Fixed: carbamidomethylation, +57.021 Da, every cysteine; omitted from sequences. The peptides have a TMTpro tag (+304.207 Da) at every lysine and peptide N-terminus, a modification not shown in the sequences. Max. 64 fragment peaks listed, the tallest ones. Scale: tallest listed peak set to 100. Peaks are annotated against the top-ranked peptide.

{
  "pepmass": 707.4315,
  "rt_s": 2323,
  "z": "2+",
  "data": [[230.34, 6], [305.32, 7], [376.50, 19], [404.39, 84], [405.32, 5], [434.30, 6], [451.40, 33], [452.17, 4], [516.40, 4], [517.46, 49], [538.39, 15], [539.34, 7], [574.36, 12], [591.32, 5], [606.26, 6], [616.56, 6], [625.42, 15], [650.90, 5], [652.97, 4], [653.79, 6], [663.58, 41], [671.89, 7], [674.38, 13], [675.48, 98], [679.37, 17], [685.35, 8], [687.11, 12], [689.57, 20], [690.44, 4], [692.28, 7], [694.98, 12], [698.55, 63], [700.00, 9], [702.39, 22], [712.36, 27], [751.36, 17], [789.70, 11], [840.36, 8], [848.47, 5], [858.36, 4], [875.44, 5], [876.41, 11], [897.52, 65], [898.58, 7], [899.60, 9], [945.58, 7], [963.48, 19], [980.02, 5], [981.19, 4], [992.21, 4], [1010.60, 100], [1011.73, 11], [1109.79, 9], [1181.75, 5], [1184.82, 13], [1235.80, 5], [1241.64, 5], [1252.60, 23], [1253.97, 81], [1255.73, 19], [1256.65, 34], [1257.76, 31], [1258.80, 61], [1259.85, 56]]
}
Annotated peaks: 451.40 [y1], 538.39 [y2], 625.42 [y3], 712.36 [y4], 840.36 [y5], 897.52 [y6], 1010.60 [y7], 404.39 [b1], 517.46 [b2], 574.36 [b3], 702.39 [b4], 789.70 [b5], 876.41 [b6], 963.48 [b7], 434.30 [y1-NH3], 685.35 [b4-NH3], 945.58 [b7-H2O], 376.50 [a1], 674.38 [a4], 848.47 [a6], 698.55 [parent-H2O 2+], 405.32 [b1 isotope], 539.34 [y2 isotope], 898.58 [y6 isotope], 1011.73 [y7 isotope]
ID: VLGQSSSK (99%)
Modified residues: only the fixed ones | Calculated mass: 1412.8484 Da | Explained intensity: 48% | Bonds covered: 7 of 7 | Neutral mass: 1412.848 Da | Order not shown by the fragments: none

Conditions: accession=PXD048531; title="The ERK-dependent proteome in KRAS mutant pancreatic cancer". The sample material stems from Homo sapiens. Sample details: material: cultured cells; health: pancreatic ductal adenocarcinoma (KRAS mutant); extract: total peptides (global proteome); multiplexed conditions: SCH772984 1 uM vs vehicle (DMSO), 1 h and 24 h; fraction: 16. The proteins underwent trypsin digestion. Acquisition: CID on Orbitrap Fusion Lumos. Fragment m/z values are accurate only to about 0.5.